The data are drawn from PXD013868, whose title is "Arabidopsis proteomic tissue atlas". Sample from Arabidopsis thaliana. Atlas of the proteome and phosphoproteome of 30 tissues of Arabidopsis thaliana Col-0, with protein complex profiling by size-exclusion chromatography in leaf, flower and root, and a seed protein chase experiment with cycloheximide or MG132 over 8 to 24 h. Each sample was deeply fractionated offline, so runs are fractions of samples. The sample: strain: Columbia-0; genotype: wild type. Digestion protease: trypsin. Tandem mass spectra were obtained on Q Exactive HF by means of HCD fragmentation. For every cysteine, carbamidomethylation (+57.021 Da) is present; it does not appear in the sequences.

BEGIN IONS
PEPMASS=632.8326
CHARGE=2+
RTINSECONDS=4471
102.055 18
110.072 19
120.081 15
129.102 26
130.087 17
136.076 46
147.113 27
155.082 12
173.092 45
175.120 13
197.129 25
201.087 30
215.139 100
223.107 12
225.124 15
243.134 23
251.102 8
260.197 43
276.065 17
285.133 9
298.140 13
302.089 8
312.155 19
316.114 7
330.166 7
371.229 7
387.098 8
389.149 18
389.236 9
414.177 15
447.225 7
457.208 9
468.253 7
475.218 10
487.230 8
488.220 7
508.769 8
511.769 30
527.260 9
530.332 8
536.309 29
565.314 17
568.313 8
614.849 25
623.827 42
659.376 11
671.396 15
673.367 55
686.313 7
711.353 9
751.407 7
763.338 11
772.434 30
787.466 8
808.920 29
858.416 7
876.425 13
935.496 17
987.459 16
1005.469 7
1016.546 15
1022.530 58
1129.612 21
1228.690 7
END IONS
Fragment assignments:
| m/z | ion |
|---|---|
| 102.06 | a1 |
| 110.07 | immonium H |
| 120.08 | immonium F |
| 129.10 | y1-H2O |
| 130.09 | y1-NH3 |
| 136.08 | immonium Y |
| 147.11 | y1 |
| 215.14 | a2 |
| 223.11 | int. SY-CO |
| 225.12 | b2-H2O |
| 243.13 | b2 |
| 251.10 | int. SY |
| 260.20 | y2 |
| 285.13 | int. HF |
| 312.16 | b3-H2O |
| 330.17 | b3 |
| 371.23 | y3-H2O |
| 389.24 | y3 |
| 414.18 | int. HFE |
| 468.25 | y7²⁺ |
| 475.22 | b4-H2O |
| 487.23 | int. SYVH |
| 511.77 | y8²⁺ |
| 527.26 | int. HFEL |
| 536.31 | y4 |
| 568.31 | y9²⁺ |
| 623.83 | precursor-H2O²⁺ |
| 673.37 | y5 |
| 711.35 | b6-H2O |
| 772.43 | y6 |
| 858.42 | b7-H2O |
| 876.43 | b7 |
| 935.50 | y7 |
| 987.46 | b8-H2O |
| 1005.47 | b8 |
| 1022.53 | y8 |
Leading candidate: ELSYVHFELK
ID confidence: very high
Next best: none close
Elemental formula: C60H89N13O17; Theoretical neutral mass: 1263.6499 Da; Precursor mass error: +0.6 ppm; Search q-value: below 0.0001